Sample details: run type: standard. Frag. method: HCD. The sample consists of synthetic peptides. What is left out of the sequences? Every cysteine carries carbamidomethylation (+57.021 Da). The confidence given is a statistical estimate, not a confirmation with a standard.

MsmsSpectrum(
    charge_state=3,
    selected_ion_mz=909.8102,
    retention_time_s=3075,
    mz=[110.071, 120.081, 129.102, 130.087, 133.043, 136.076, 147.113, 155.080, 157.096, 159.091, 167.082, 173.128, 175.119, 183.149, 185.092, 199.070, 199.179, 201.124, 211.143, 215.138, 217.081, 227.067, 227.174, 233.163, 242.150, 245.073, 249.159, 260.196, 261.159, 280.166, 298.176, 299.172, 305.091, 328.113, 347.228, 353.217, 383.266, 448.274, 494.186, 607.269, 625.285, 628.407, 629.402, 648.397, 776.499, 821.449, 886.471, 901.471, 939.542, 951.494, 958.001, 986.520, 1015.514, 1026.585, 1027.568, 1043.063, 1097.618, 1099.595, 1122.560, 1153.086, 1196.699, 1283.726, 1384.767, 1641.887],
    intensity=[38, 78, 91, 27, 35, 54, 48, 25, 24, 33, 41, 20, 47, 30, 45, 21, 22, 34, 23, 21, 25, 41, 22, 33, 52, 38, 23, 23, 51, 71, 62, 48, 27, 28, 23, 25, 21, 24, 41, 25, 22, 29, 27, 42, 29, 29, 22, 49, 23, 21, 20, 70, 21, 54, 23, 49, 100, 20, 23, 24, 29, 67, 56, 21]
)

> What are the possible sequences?
EDTPSLLGLCGSLTSVASYKSLTSLK
Match confidence: 0.99

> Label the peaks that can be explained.
129.102 → y1-18
130.087 → y1-17
133.043 → imm. C(cam)
136.076 → imm. Y
147.113 → y1
157.096 → internal PS-28
167.082 → internal PS-18
173.128 → internal SL-28
185.092 → internal PS
199.179 → internal LL-28
201.124 → internal SL
215.138 → internal LT
217.081 → a2
227.067 → b2-18
227.174 → internal LL
245.073 → b2
260.196 → y2
280.166 → internal PSL-18
298.176 → internal PSL
305.091 → internal CGS
328.113 → b3-18
347.228 → y3
448.274 → y4
625.285 → b6-18
648.397 → y6
776.499 → y7
821.449 → y16^2
901.471 → y17^2
939.542 → y8
958.001 → y18^2
986.520 → y19^2
1026.585 → y9
1043.063 → y20^2
1097.618 → y10
1099.595 → y21^2
1196.699 → y11
1283.726 → y12
1384.767 → y13
1641.887 → y16

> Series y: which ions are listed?
y1, y2, y3, y4, y6, y7, y8, y9, y10, y11, y12, y13, y16, y17, y18, y19, y20 and y21.